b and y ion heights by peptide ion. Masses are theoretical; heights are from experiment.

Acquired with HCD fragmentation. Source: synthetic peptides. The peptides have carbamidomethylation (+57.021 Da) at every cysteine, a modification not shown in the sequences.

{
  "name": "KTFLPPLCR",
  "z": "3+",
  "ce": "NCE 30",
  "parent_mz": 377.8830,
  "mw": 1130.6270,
  "productMz": [175.12,230.15,273.15,321.67,335.15,377.22,378.22,448.23,490.30,545.29,587.36,642.34],
  "I": [20.58,4.82,8.44,12.45,14.53,11.60,1.35,21.19,35.25,100.00,5.94,11.96],
  "label": ["y1","b2","y4^2","y5^2","y2","b3","y6^2","y3","b4","y4","b5","y5"]
}

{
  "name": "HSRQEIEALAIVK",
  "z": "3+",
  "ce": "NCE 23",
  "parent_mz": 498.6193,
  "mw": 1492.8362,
  "productMz": [147.11,246.18,319.65,376.20,430.30,440.72,476.24,532.78,543.39,568.30,614.42,624.84,635.38,638.30,674.37,678.90,743.47,751.38,856.55,1135.59],
  "I": [21.39,15.47,11.96,16.69,1.57,16.94,16.00,25.61,2.02,100.00,7.25,31.45,1.77,3.59,12.33,32.57,10.82,1.44,3.69,4.91],
  "label": ["y1","y2","b5^2","b6^2","y4","b7^2","b8^2","b9^2","y5","b10^2","y6","b11^2","y11^2","b5","b12^2","y12^2","y7","b6","y8","b10"]
}

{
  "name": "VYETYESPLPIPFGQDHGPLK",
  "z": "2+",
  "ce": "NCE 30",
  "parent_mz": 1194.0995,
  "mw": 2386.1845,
  "productMz": [147.11,263.14,357.25,392.18,414.27,493.23,548.28,551.33,653.35,656.29,666.36,758.42,785.34,801.94,851.44,866.46,872.37,947.99,969.42,998.51,998.51,1063.03,1064.50,1082.50,1095.56,1179.56,1208.64,1292.64,1305.69,1418.78,1515.83,1602.86,1731.91],
  "I": [2.71,19.64,5.17,13.81,11.36,14.25,5.29,26.46,4.85,7.15,6.27,4.32,8.95,5.24,10.97,1.65,8.03,2.17,4.10,5.83,5.83,1.61,4.87,7.88,100.00,1.72,3.77,3.81,62.65,5.55,45.00,18.30,5.93],
  "label": ["y1","b2","y3","b3","y4","b4","y10^2","y5","y12^2","b5","y6","y14^2","b6","y15^2","y8","y16^2","b7","y17^2","b8","y9","y18^2","y19^2","b19^2","b9","y10","b10","y11","b11","y12","y13","y14","y15","y16"]
}